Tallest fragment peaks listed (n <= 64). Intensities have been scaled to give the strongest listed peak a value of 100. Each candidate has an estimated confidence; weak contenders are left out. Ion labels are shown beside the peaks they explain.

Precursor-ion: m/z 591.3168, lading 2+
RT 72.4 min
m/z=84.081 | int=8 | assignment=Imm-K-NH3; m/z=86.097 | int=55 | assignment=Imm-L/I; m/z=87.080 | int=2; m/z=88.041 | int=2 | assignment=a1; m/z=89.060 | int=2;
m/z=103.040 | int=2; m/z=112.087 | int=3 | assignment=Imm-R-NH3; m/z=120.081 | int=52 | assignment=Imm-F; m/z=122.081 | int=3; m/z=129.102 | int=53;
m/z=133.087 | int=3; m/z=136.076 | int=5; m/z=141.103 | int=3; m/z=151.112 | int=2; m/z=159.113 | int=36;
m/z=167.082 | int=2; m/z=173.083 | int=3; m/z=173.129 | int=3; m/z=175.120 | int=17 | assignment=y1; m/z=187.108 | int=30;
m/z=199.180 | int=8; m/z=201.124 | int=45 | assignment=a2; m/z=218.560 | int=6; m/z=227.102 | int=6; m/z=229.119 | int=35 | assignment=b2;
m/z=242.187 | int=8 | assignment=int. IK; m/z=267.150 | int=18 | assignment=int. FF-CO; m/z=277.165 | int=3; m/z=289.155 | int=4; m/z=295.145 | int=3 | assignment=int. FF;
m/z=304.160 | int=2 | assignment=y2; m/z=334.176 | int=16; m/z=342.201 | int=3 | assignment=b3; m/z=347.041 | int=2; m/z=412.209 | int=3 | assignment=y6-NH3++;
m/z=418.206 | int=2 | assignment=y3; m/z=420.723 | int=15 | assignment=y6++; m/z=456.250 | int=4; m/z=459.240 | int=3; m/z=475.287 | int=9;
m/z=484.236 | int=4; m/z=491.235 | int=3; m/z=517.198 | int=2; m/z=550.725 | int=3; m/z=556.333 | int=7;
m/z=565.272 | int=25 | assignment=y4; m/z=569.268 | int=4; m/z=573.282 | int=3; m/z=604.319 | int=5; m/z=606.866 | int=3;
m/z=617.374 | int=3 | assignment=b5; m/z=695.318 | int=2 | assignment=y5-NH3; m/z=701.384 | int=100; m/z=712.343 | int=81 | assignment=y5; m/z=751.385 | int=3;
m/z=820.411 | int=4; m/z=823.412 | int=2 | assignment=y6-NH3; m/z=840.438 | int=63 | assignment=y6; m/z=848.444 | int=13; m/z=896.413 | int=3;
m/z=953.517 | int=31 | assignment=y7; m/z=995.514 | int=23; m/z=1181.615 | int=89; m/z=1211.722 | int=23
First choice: DIIKFFNER
ID confidence: probable
Modified residues: none
Theoretical neutral mass: 1180.6241 Da
Error: -4.2 ppm
Bond coverage: 7 of 8
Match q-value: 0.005
From protein: Small G protein signaling modulator 2 (SGSM2, O43147)
Organism: Homo sapiens
Residues the ladder does not order: D1-I2

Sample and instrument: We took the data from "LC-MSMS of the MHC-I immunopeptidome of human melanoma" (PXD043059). Sampled organism(s): Homo sapiens. The sample: extract: MHC class I immunoprecipitated peptides. Measurement was carried out with no protease digestion. MS instrument: orbitrap.